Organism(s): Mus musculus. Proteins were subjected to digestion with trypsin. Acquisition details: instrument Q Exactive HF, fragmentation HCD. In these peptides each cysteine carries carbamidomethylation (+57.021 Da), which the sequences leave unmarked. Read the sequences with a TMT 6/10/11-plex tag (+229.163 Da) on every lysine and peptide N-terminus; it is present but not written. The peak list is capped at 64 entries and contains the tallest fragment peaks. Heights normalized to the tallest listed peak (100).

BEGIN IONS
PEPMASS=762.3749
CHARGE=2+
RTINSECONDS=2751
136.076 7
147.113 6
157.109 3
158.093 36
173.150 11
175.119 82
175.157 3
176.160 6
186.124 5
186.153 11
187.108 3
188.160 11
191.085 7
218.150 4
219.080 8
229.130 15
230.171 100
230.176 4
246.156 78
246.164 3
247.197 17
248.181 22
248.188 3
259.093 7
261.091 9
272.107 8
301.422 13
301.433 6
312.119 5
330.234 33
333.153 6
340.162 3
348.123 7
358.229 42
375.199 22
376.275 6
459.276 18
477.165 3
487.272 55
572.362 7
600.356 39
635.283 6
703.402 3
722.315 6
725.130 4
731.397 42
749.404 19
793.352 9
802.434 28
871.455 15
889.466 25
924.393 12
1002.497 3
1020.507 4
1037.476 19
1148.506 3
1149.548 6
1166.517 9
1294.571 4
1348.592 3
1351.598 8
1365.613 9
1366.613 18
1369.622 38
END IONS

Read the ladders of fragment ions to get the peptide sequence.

Given a precursor m/z of 762.3749 and a charge of 2+, the neutral mass equals 1522.735 Da.

From a start of water plus a proton (19.018), the y ions read from the C-terminal end:
y1 175.119: +156.101 = R
y2 246.156: +71.037 = A
y3 375.199: +129.043 = E
y5 635.283: +260.084 = possibly E + M (order not shown)
y6 722.315: +87.032 = S
y7 793.352: +71.037 = A
y8 924.393: +131.041 = M
y9 1037.476: +113.083 = L/I
y10 1166.517: +129.041 = E
From the last y ion up to MH+: 357.23 = Q with the terminal +229.16

The b ions, taken from the N-terminus, build up from a proton (1.007):
b1 358.229: +357.222 = Q with the terminal +229.16
b2 487.272: +129.043 = E
b3 600.356: +113.084 = L/I
b4 731.397: +131.041 = M
b5 802.434: +71.037 = A
b6 889.466: +87.032 = S
b7 1020.507: +131.041 = M
b8 1149.548: +129.041 = E
Last b -> MH+ - H2O (whole peptide): 356.18 = an open gap

Match = QELMASMEEAR, mass (calc.) = 1522.732 Da. Note that the steps do not separate L from I.

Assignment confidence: 99%
Identified fragments: 175.119 y1 +R, 246.156 y2 +A, 375.199 y3 +E, 635.283 y5 +ME, 722.315 y6 +S, 793.352 y7 +A, 924.393 y8 +M, 1037.476 y9 +L, 1166.517 y10 +E, 358.229 b1 +Q, 487.272 b2 +E, 600.356 b3 +L, 731.397 b4 +M, 802.434 b5 +A, 889.466 b6 +S, 1020.507 b7 +M, 1149.548 b8 +E, 157.109 y1-H2O, 158.093 y1-NH3, 229.130 y2-NH3, 1148.506 y10-H2O, 871.455 b6-H2O, 1002.497 b7-H2O, 330.234 a1, 459.276 a2, 572.362 a3, 703.402 a4, 191.085 int. SM-CO, 219.080 int. SM, 259.093 int. EE, 261.091 int. ME, 348.123 int. SME, 477.165 int. SMEE, 230.171 tag ion